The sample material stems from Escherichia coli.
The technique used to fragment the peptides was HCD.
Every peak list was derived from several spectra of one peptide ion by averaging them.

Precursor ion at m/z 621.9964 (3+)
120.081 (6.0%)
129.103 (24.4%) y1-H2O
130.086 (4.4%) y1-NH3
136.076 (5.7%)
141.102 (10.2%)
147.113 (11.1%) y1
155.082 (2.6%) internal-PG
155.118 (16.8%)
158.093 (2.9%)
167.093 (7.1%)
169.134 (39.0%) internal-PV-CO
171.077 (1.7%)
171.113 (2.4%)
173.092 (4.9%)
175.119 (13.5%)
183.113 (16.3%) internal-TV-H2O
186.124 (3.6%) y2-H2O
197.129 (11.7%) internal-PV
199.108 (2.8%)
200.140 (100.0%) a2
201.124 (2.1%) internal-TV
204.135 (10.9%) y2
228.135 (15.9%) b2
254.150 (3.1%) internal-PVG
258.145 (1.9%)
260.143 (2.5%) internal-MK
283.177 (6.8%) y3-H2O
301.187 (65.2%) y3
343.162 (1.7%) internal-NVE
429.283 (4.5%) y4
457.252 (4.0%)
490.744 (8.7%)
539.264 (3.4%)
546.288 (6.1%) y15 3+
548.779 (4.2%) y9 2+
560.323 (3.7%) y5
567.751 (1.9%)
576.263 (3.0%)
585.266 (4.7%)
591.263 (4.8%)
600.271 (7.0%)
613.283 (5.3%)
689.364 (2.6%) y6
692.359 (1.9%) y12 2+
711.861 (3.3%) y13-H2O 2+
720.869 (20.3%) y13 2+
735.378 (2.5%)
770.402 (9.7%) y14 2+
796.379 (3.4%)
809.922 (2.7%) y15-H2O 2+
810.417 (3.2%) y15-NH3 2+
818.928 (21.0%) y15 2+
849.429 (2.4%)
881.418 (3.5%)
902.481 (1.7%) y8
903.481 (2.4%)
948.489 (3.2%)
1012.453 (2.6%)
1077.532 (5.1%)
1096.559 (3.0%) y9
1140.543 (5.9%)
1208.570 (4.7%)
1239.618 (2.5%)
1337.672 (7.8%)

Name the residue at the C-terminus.
It is lysine (K).

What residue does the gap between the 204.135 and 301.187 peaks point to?
Subtraction gives 97.052, which matches the residue mass of proline (P) (97.053).

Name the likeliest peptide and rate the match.
NIPVGSTVH(cam)NVEMKPGK
Match probability: 0.99